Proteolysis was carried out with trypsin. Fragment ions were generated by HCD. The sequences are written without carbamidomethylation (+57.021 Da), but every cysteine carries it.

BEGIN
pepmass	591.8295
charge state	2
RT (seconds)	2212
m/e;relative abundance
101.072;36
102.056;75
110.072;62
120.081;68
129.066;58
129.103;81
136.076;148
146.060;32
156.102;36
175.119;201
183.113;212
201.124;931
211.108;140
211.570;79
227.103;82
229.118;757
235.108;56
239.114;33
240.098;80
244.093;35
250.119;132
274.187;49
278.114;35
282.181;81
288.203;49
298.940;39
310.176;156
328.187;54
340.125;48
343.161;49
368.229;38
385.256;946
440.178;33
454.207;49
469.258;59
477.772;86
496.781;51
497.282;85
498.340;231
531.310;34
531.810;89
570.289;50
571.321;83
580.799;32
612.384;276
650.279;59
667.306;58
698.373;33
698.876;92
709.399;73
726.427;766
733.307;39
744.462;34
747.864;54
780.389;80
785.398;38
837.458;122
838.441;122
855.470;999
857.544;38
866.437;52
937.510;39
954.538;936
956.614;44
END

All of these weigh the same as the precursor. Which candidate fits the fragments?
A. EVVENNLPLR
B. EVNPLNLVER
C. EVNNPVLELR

EVVENNLPLR, labeled A. Matched fragment ions of the b and y series: 11 for A, 5 for B and 6 for C.

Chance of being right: 99%
Fragment assignments: a1 at 102.056, y1 at 175.119, a2 at 201.124, b2-H2O at 211.108, b2 at 229.118, int EN at 244.093, y2 at 288.203, b3-H2O at 310.176, b3 at 328.187, int VEN at 343.161, y3-NH3 at 368.229, y3 at 385.256, y8-NH3^2 at 469.258, y8^2 at 477.772, y4 at 498.340, y5 at 612.384, b6-H2O at 667.306, y6-NH3 at 709.399, y6 at 726.427, b7-H2O at 780.389, y7-H2O at 837.458, y7-NH3 at 838.441, y7 at 855.470, y8-NH3 at 937.510, y8 at 954.538